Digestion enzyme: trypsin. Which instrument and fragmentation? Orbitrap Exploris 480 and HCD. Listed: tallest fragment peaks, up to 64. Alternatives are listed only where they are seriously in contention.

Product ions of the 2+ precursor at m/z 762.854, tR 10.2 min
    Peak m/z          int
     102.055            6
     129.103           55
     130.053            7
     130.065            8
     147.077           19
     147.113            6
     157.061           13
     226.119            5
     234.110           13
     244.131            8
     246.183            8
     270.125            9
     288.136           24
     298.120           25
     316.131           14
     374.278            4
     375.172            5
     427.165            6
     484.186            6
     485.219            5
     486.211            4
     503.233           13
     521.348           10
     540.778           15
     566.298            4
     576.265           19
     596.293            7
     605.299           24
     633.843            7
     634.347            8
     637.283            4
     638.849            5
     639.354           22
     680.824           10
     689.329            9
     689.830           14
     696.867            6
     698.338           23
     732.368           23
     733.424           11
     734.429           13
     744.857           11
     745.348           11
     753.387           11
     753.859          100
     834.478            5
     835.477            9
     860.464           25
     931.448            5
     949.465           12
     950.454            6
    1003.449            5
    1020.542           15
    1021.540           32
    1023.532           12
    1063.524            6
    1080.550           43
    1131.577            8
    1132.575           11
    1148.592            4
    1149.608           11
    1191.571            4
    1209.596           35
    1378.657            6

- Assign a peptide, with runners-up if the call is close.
  * EWEGYKRPASSSQ - fairly high, 90%

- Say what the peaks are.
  {"y_1 +Q": 147.077, "y_2 +S": 234.110, "y_6": 576.265, "y_7 +R": 732.368, "y_8 +K": 860.464, "y_9 +Y": 1023.532, "y_10 +G": 1080.550, "y_10²⁺": 540.778, "y_11 +E": 1209.596, "y_11²⁺": 605.299, "y_12²⁺ +W": 698.338, "b_2 +EW": 316.131, "b_7": 949.465, "b_12": 1378.657, "b_12²⁺": 689.830, "y_1-NH3": 130.053, "y_10-NH3": 1063.524, "y_11-H2O": 1191.571, "y_11-H2O²⁺": 596.293, "y_12-H2O²⁺": 689.329, "b_2-H2O": 298.120, "b_3-H2O": 427.165, "b_4-H2O": 484.186, "b_7-H2O": 931.448, "b_12-H2O²⁺": 680.824, "a_1": 102.055, "a_2": 288.136, "precursor-H2O²⁺": 753.859}
Apparently also in the isolation window: MDKQGETPDFKVK (2+, m/z 761.89): y_1 147.113, y_2 246.183, y_3 374.278, b_3 375.172, b_4 503.233, y_4 521.348, y_6 733.424, y_7 834.478, y_9 1020.542